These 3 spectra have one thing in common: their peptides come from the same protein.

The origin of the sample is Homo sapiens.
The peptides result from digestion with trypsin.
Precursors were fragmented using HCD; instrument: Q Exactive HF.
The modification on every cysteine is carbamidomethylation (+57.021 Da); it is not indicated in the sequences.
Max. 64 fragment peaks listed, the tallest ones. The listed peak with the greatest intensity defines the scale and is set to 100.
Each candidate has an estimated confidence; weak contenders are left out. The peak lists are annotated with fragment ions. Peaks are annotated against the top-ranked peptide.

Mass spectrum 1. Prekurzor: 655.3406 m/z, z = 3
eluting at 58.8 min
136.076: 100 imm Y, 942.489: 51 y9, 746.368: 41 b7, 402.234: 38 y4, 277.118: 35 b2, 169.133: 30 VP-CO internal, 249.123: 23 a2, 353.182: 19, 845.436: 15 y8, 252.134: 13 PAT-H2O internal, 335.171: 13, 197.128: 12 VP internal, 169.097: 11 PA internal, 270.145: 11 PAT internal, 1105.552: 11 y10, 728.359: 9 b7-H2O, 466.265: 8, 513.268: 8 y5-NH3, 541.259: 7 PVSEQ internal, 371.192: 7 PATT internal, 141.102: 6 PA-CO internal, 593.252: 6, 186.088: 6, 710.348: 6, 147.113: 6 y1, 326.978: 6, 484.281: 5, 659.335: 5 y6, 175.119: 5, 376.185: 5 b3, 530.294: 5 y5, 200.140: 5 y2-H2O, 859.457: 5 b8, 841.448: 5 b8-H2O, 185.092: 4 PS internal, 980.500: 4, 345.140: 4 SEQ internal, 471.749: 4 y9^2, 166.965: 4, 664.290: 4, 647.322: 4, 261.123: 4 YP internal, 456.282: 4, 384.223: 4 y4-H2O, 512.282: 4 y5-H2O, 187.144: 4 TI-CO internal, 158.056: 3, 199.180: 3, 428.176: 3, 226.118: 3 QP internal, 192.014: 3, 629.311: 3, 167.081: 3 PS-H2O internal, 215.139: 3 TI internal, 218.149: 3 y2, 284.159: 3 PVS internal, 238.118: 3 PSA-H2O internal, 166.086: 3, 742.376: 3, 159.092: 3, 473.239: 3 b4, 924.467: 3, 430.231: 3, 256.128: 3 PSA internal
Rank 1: FEVPATTIYPVSEQPSAK
Confidence in the match: 99%

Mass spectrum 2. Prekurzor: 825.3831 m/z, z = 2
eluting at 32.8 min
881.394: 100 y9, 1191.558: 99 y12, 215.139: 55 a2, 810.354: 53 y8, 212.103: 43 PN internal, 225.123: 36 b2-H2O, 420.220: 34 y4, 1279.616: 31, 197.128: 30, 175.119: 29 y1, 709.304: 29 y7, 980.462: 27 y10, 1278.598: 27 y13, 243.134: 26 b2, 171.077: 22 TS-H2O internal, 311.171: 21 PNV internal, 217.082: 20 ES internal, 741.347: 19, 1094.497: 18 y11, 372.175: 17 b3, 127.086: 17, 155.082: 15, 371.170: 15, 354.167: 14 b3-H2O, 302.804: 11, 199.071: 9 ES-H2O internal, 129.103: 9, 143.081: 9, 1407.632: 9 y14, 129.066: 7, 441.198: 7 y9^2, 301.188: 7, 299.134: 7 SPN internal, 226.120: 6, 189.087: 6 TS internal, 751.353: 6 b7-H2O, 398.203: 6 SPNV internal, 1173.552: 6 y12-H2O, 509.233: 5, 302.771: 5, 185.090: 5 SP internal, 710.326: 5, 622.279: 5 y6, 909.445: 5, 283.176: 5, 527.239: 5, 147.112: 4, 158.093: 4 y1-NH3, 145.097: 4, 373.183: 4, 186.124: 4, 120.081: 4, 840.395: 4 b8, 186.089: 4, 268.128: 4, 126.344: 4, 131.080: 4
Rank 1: ELESPNVATSSDSGTR
Confidence in the match: 99%

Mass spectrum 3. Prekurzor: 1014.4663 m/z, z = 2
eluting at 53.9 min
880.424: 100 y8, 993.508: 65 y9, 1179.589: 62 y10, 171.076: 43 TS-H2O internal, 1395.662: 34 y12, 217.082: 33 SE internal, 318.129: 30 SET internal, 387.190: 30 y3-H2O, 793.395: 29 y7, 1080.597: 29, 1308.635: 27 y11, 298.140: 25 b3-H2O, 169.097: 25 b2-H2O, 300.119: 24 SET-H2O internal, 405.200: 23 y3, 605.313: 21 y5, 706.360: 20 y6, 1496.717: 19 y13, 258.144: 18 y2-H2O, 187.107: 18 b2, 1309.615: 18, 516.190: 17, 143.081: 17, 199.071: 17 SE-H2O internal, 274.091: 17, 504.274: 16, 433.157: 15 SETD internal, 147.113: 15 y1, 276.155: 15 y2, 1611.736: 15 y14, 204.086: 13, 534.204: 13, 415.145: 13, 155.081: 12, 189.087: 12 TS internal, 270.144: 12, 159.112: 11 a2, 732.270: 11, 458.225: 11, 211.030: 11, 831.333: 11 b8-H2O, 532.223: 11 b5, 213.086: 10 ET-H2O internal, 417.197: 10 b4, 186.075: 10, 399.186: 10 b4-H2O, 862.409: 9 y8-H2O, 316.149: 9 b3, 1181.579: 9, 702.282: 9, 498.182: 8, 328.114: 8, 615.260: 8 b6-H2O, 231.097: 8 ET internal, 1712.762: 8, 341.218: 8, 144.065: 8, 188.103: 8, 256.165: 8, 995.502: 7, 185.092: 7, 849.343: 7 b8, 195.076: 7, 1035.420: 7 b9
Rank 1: VSETDTSEWISSTTVEEK
Confidence in the match: 99%

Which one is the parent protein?
Versican core protein (VCAN, P13611).